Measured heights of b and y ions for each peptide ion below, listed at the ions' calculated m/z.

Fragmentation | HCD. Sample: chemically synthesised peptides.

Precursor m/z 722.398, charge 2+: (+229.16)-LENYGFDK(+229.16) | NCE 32
343.2543 35 b1
376.2757 100 y1
472.2969 46 b2
491.3027 14 y2
586.3398 32 b3
638.3711 10 y3
695.3926 41 y4
749.4031 22 b4
806.4246 14 b5
858.4559 22 y5
953.4930 13 b6
972.4988 30 y6
1068.5199 61 b7
1101.5414 37 y7

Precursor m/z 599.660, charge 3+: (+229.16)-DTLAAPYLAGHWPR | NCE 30
175.1190 4 y1
272.1717 16 y2
298.1586 11 y4 2+
326.6693 8 y5 2+
345.1971 2 b1
362.1879 12 y6 2+
418.7299 14 y7 2+
446.2448 5 b2
458.2510 15 y3
500.2616 4 y8 2+
548.7880 57 y9 2+
559.3289 17 b3
584.3065 7 y10 2+
595.3099 13 y4
630.3660 51 b4
652.3314 43 y5
670.3640 6 b11 2+
701.4031 100 b5
723.3685 55 y6
763.4037 3 b12 2+
798.4559 1 b6
811.9301 1 b13 2+
836.4526 24 y7
961.5192 24 b7
999.5159 12 y8
1074.6033 3 b8
1096.5687 15 y9
1145.6404 2 b9
1167.6058 1 y10
1202.6619 4 b10

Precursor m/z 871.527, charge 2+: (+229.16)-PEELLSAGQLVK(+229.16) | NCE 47
327.2230 3 b1
376.2757 63 y1
456.2656 60 b2
475.3441 20 y2
585.3082 100 b3
588.4282 8 y3
698.3922 46 b4
716.4868 2 y4
773.5082 5 y5
811.4763 21 b5
844.5453 2 y6
898.5083 13 b6
931.5774 3 y7
969.5454 3 b7
1026.5669 5 b8
1154.6255 3 b9

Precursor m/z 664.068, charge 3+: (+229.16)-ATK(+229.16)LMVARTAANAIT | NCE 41
120.0655 15 y1
233.1496 7 y2
301.2073 14 b1
380.2601 10 b3 2+
402.2550 5 b2
436.8021 14 b4 2+
502.3224 25 b5 2+
551.8566 24 b6 2+
587.3751 24 b7 2+
665.4257 4 b8 2+
715.9495 6 b9 2+
751.4681 12 b10 2+
759.5129 3 b3
786.9866 25 b11 2+
844.0081 100 b12 2+
845.4978 6 y14 2+
879.5267 20 b13 2+
888.4897 4 y9
987.5582 3 y10
1003.6375 3 b5
1118.5986 6 y11
1231.6827 4 y12
1572.9659 3 b11

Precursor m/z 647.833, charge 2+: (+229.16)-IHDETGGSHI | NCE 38
269.1608 100 y2
343.2543 42 b1
356.1928 16 y3
413.2143 17 y4
441.7296 9 b6 2+
470.2358 39 y5
480.3132 22 b2
513.7563 14 b8 2+
571.2834 13 y6
582.2858 46 b9 2+
595.3401 58 b3
724.3827 30 b4
825.4304 21 b5
882.4518 21 b6
939.4733 63 b7
952.4119 18 y9
1026.5054 79 b8

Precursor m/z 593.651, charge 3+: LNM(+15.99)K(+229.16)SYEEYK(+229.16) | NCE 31
228.1343 17 b2
270.1732 4 y2 2+
366.7174 14 b4 2+
375.1697 5 b3
376.2757 39 y1
410.2334 8 b5 2+
491.7651 6 b6 2+
539.3391 63 y2
556.2864 8 b7 2+
620.8077 3 b8 2+
668.3817 68 y3
702.8924 26 y7 2+
732.4276 4 b4
776.4101 20 y8 2+
797.4243 100 y4
819.4596 5 b5
833.4316 6 y9 2+
960.4876 26 y5
982.5229 3 b6
1047.5197 21 y6
1111.5656 1 b7

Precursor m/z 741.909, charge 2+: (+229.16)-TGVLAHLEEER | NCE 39
175.1190 69 y1
304.1616 69 y2
331.2179 28 b1
388.2393 33 b2
404.7476 54 b6 2+
433.2041 31 y3
461.2896 14 b7 2+
487.3078 57 b3
498.7591 2 y8 2+
525.8109 23 b8 2+
562.2467 10 y4
590.3322 14 b9 2+
600.3918 58 b4
654.8535 8 b10 2+
671.4290 100 b5
675.3308 15 y5
808.4879 32 b6
812.3897 21 y6
883.4268 27 y7
921.5719 9 b7
996.5109 26 y8
1050.6145 13 b8
1095.5793 6 y9
1152.6007 30 y10
1179.6571 11 b9
1308.6997 13 b10

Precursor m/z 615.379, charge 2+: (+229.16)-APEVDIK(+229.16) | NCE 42
301.2073 100 b1
376.2757 60 y1
398.2601 3 b2
489.3598 94 y2
527.3027 26 b3
604.3867 24 y3
626.3711 9 b4
703.4551 21 y4
741.3980 47 b5
832.4977 7 y5
854.4821 5 b6
929.5505 43 y6

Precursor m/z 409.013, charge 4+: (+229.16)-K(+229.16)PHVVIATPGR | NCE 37
165.1002 2 y3 2+
175.1190 9 y1
232.1404 2 y2
274.5181 5 b3 3+
294.2177 11 b1 2+
307.5409 2 b4 3+
329.1932 16 y3
340.5637 1 b5 3+
342.7441 6 b2 2+
411.2735 100 b3 2+
430.2408 6 y4
460.8077 25 b4 2+
501.2780 17 y5
510.3419 11 b5 2+
587.4281 4 b1
614.3621 14 y6
713.4304 4 y7
821.5398 1 b3

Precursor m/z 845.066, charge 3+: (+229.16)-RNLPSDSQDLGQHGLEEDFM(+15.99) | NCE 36
166.0532 63 y1
193.6393 1 b1 2+
250.6608 6 b2 2+
307.2028 2 b3 2+
313.1216 29 y2
355.7292 3 b4 2+
386.2713 6 b1
399.2452 3 b5 2+
428.1486 4 y3
456.7587 77 b6 2+
500.2747 4 b7 2+
500.3142 4 b2
564.3040 10 b8 2+
613.3983 9 b3
621.8174 100 b9 2+
678.3595 14 b10 2+
706.8702 25 b11 2+
770.8995 61 b12 2+
797.4831 2 b5
839.4290 14 b13 2+
867.9397 15 b14 2+
912.5101 21 b6
924.4817 6 b15 2+
989.0030 5 b16 2+
993.3982 2 y8
999.5421 2 b7
1053.5243 4 b17 2+
1111.0377 14 b18 2+
1242.6276 10 b9
1291.5624 2 y11
1355.7117 2 b10
1412.7332 2 b11
1540.7917 3 b12

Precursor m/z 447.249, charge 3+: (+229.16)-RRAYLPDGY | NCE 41
182.0812 100 y1
193.6393 2 b1 2+
239.1026 20 y2
271.6898 13 b2 2+
307.2084 26 b3 2+
386.2713 9 b1
388.7401 84 b4 2+
445.2821 36 b5 2+
493.8085 21 b6 2+
551.3220 43 b7 2+
579.8327 5 b8 2+
613.4095 4 b3
776.4729 12 b4
889.5569 1 b5